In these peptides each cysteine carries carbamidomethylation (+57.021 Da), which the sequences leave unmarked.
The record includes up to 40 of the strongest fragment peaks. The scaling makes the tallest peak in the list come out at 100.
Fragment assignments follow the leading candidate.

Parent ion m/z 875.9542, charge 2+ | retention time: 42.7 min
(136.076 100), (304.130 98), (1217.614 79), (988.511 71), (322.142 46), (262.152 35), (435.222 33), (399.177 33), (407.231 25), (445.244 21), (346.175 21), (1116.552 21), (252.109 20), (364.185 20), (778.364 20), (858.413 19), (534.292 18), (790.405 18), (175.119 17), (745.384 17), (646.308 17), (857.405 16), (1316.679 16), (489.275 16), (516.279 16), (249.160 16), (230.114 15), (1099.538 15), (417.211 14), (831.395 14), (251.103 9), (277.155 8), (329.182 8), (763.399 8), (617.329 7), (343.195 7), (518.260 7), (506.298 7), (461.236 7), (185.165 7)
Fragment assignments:
136.076,imm. Y
175.119,y1
230.114,internal TQ
249.160,internal YL-28
251.103,internal SY
262.152,y2
277.155,internal YL
304.130,b3-18
322.142,b3
329.182,internal VTQ
343.195,internal TQI
346.175,internal SYL-18
364.185,internal SYL
407.231,a4
417.211,b4-18
435.222,b4
506.298,a5
516.279,b5-18
534.292,b5
617.329,b6-18
745.384,b7-18
763.399,b7
778.364,y7
857.405,y8-18
988.511,y9
1099.538,y10-17
1116.552,y10
1217.614,y11
1316.679,y12
Candidate peptides:
- ASYLVTQIPGTQTESR 98%
Elemental formula: C75H123N21O27
Calculated monoisotopic mass: 1749.8897 Da
Error: +2.4 ppm
Share of listed intensity explained: 81%
Protein's organism: Homo sapiens
Observed mass: 1749.894 Da

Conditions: Species sampled: Homo sapiens. Precursors were fragmented using HCD.